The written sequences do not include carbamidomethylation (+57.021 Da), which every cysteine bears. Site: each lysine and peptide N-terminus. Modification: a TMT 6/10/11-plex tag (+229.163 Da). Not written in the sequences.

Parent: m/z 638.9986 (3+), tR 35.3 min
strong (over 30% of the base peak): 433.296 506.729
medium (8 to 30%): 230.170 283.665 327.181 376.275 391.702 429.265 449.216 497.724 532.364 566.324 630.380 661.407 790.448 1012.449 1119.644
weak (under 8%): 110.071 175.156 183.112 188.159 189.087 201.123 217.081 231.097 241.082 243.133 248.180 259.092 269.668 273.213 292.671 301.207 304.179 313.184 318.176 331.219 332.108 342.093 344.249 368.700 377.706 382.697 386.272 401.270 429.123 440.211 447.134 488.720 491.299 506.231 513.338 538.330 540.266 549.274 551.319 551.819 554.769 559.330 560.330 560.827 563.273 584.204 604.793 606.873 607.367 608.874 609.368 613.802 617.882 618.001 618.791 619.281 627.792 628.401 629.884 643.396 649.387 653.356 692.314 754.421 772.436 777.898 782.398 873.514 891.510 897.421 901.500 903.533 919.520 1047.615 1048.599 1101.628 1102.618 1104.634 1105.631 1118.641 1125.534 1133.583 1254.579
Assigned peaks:
376.275	y1 +K
433.296	y2 +G
532.364	y3 +V
661.407	y4 +E
790.448	y5 +E
903.533	y6 +L
1133.583	y8 +DD
301.207	b1 +A
429.265	b2 +Q
566.324	b3 +H
283.665	b3^2
653.356	b4 +S
327.181	b4^2
782.398	b5 +E
391.702	b5^2
897.421	b6 +D
449.216	b6^2
1012.449	b7 +D
506.729	b7^2
1125.534	b8 +L
563.273	b8^2
1254.579	b9 +E
627.792	b9^2
692.314	b10^2 +E
643.396	y4-H2O
772.436	y5-H2O
318.176	b4-H2O^2
382.697	b5-H2O^2
440.211	b6-H2O^2
497.724	b7-H2O^2
618.791	b9-H2O^2
619.281	b9-NH3^2
273.213	a1
401.270	a2
538.330	a3
189.087	int. SE-CO
217.081	int. SE
231.097	int. EE-CO
241.082	int. EE-H2O
243.133	int. LE
259.092	int. EE
332.108	int. SED
447.134	int. SEDD
110.071	imm(H)
230.170	whole tag
Candidate: AQHSEDDLEEVGK, probability 0.99
Intensity explained: 74%
Species: Mus musculus
Observed mass: 1913.974 Da

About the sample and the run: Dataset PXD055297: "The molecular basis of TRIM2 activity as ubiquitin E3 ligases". The study's record names Homo sapiens and Mus musculus. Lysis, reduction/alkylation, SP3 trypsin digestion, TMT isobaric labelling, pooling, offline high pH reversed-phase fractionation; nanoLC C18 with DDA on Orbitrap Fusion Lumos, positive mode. Recorded for this sample: method: TMT isobaric labelling, high pH reversed-phase fractionation, nanoLC-MS/MS DDA; fraction: fraction 3. The proteins underwent trypsin digestion. The technique used to fragment the peptides was HCD.